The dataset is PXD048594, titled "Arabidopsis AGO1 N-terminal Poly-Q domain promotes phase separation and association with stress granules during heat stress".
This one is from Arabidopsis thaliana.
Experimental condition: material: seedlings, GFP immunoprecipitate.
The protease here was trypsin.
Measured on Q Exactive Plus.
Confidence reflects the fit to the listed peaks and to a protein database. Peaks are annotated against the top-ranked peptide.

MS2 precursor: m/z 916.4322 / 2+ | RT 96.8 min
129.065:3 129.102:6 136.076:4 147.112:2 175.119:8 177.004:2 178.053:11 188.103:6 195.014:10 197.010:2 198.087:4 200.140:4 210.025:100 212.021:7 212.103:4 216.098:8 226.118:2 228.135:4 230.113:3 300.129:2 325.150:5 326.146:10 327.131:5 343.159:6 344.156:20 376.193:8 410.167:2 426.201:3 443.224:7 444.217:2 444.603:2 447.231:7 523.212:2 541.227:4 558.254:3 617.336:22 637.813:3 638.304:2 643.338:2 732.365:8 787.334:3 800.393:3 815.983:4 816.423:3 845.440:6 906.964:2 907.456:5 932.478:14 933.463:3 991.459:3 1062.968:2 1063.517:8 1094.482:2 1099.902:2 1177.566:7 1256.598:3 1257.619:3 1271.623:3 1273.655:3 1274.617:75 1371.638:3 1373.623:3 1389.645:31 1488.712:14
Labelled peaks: 175.12 y1 +R | 376.19 y3 +SN | 447.23 y4 +A | 617.34 y6 +GL | 732.37 y7 +D | 845.44 y8 +L | 932.48 y9 +S | 1063.52 y10 +M | 1177.57 y11 +N | 1274.62 y12 +P | 637.81 y12++ | 1389.65 y13 +D | 1488.71 y14 +V | 216.10 b2 +NT | 344.16 b3 +Q | 443.22 b4 +V | 558.25 b5 +D | 1256.60 y12-H2O | 1371.64 y13-H2O | 198.09 b2-H2O | 326.15 b3-H2O | 327.13 b3-NH3 | 426.20 b4-NH3 | 541.23 b5-NH3 | 188.10 a2 | 200.14 internal-QV-CO | 212.10 internal-PN | 228.14 internal-QV | 230.11 internal-TQ | 343.16 internal-QVD
Leading candidate: NTQVDPNMSLDGLASNR - almost certain
Modified residues: none
Theoretical neutral mass: 1830.8530 Da
Error: -1.7 ppm
Matched intensity: 59%
Backbone bonds with an ion: 13 of 16
Order taken from the database: N1-T2, G12-L13, S15-N16